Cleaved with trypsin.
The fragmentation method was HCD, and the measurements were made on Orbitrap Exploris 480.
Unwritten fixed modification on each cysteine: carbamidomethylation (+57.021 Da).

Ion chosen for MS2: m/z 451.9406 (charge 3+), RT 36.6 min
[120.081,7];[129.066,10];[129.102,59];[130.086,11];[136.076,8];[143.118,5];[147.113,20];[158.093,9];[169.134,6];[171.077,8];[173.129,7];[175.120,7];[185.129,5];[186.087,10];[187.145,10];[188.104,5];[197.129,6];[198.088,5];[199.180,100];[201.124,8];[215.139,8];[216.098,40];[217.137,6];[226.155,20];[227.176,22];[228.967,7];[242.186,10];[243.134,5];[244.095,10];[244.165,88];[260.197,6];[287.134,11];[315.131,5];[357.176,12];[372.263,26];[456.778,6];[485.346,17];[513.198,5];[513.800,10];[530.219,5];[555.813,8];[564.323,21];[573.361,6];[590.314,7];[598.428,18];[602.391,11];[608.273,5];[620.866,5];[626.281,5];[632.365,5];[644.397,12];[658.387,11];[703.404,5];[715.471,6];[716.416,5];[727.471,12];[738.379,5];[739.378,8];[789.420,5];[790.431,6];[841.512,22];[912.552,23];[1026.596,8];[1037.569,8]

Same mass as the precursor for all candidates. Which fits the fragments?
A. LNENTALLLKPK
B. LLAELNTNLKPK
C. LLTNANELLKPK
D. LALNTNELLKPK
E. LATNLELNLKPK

The answer is LLTNANELLKPK, option C.

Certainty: 0.99
Ions assigned: {"y1-H2O+": 129.102, "y1-NH3+": 130.086, "y1+": 147.113, "int NA-CO": 158.093, "int NA": 186.087, "int LT-CO": 187.145, "int TN-CO": 188.104, "int LT-H2O": 197.129, "int TN-H2O": 198.088, "a2+": 199.180, "int LT": 215.139, "int TN": 216.098, "y2-H2O+": 226.155, "b2+": 227.176, "int LK": 242.186, "int EL": 243.134, "y2+": 244.165, "int TNA": 287.134, "int ANE": 315.131, "int NEL": 357.176, "y3+": 372.263, "y8++": 456.778, "y4+": 485.346, "y9++": 513.800, "y10-NH3++": 555.813, "y10++": 564.323, "y5+": 598.428, "y11++": 620.866, "y6+": 727.471, "b7-H2O+": 738.379, "y7+": 841.512, "y8+": 912.552, "y9+": 1026.596}